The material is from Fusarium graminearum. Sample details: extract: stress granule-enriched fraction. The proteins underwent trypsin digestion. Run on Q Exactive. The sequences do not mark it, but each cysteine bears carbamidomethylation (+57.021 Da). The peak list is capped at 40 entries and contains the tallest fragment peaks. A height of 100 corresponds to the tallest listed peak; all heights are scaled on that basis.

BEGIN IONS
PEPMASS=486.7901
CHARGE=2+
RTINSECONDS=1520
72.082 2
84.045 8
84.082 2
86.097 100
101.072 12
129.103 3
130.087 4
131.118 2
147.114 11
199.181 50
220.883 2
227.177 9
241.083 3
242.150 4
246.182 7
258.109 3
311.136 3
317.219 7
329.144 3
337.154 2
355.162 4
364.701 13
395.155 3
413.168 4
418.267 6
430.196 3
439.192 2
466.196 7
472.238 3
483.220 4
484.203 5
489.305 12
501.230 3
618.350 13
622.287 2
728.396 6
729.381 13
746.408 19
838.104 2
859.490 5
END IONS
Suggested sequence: LLQEATAVK 0.99
Formula: C43H77N11O14
Share of listed intensity explained: 87%
Protein: 60S ribosomal protein L8 (FUG_LOCUS660, A0A2H3FLG9)
Location: 112-120
Organism: Gibberella zeae
Measured neutral mass: 971.566 Da
Peak labels: 147.11 [y_1] | 246.18 [y_2] | 317.22 [y_3] | 418.27 [y_4] | 489.31 [y_5] | 618.35 [y_6] | 746.41 [y_7] | 859.49 [y_8] | 227.18 [b_2] | 129.10 [y_1-H2O] | 130.09 [y_1-NH3] | 728.40 [y_7-H2O] | 729.38 [y_7-NH3] | 364.70 [y_7-H2O 2+] | 199.18 [a_2] | 242.15 [LQ internal] | 258.11 [QE internal] | 311.14 [QEA-H2O internal] | 329.14 [QEA internal] | 430.20 [QEAT internal] | 72.08 [immonium V] | 84.05 [immonium E-H2O] | 84.08 [immonium K-NH3] | 86.10 [immonium L/I] | 101.07 [immonium Q]